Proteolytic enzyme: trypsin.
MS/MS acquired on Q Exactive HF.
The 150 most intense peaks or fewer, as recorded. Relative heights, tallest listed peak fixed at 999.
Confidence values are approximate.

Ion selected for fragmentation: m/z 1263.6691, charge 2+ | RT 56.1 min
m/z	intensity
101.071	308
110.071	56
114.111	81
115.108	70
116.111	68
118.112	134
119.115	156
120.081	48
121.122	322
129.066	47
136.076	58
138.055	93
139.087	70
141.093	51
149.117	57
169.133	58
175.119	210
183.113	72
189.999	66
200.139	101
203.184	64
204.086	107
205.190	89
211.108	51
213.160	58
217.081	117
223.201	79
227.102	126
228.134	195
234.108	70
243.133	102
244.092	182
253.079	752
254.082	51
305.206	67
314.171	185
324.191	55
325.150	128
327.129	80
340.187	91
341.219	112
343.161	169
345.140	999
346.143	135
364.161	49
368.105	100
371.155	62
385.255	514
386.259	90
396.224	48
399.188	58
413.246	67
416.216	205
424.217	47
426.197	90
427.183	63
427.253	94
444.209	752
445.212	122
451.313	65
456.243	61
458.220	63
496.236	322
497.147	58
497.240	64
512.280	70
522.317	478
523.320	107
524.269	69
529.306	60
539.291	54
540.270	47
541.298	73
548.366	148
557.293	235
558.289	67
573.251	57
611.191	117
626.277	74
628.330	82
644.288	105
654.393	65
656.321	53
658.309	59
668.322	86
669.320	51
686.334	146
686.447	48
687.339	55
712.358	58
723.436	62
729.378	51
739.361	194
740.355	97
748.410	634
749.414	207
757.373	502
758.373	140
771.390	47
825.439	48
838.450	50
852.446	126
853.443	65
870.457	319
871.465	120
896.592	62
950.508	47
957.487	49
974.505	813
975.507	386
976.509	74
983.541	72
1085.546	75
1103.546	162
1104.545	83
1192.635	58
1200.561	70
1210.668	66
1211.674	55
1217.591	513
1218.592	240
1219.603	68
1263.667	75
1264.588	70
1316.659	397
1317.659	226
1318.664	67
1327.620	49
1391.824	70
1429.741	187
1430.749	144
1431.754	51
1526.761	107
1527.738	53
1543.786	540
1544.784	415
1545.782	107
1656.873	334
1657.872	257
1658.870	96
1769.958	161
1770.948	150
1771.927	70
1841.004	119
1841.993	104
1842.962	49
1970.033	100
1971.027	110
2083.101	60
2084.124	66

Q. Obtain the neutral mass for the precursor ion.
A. With 1.00728 as the proton mass, (m/z − 1.00728) × 2 = 2525.324 Da.

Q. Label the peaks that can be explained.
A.
175.119 y1
385.255 y3
522.317 y4
748.410 y6
974.505 y8
1103.546 y9
1217.591 y10
1316.659 y11
1429.741 y12
1543.786 y13
1656.873 y14
1769.958 y15
1841.004 y16
1970.033 y17
2083.101 y18
217.081 b2
345.140 b3
444.209 b4
557.293 b5
686.334 b6
757.373 b7
870.457 b8
983.541 b9
1210.668 b11
957.487 y8-NH3
1085.546 y9-H2O
1200.561 y10-NH3
1526.761 y13-NH3
327.129 b3-H2O
426.197 b4-H2O
427.183 b4-NH3
540.270 b5-NH3
668.322 b6-H2O
739.361 b7-H2O
852.446 b8-H2O
416.216 a4
729.378 a7
1263.667 p++
200.139 internal QV-CO
213.160 internal VI
227.102 internal EP
228.134 internal QV
243.133 internal IE
244.092 internal DQ
314.171 internal IEA
341.219 internal QVI
343.161 internal DQV
364.161 internal PEH
427.253 internal IEAL
456.243 internal DQVI
101.071 imm(Q)
110.071 imm(H)
114.111 reporter
115.108 reporter
116.111 reporter
118.112 reporter
119.115 reporter
121.122 reporter
346.143 b3 iso1
386.259 y3 iso1
445.212 b4 iso1
523.320 y4 iso1
669.320 b6-H2O iso1
687.339 b6 iso1
749.414 y6 iso1
758.373 b7 iso1
853.443 b8-H2O iso1
871.465 b8 iso1
975.507 y8 iso1
976.509 y8 iso2
1104.545 y9 iso1
1211.674 b11 iso1
1218.592 y10 iso1
1219.603 y10 iso2
1317.659 y11 iso1
1318.664 y11 iso2
1430.749 y12 iso1
1431.754 y12 iso2
1544.784 y13 iso1
1545.782 y13 iso2
1657.872 y14 iso1
1658.870 y14 iso2
1770.948 y15 iso1
1841.993 y16 iso1
1971.027 y17 iso1

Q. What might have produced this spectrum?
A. TDQVIEALINLVNEPEPEHPLR
Reliability: 99%

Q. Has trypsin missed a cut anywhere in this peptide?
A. None.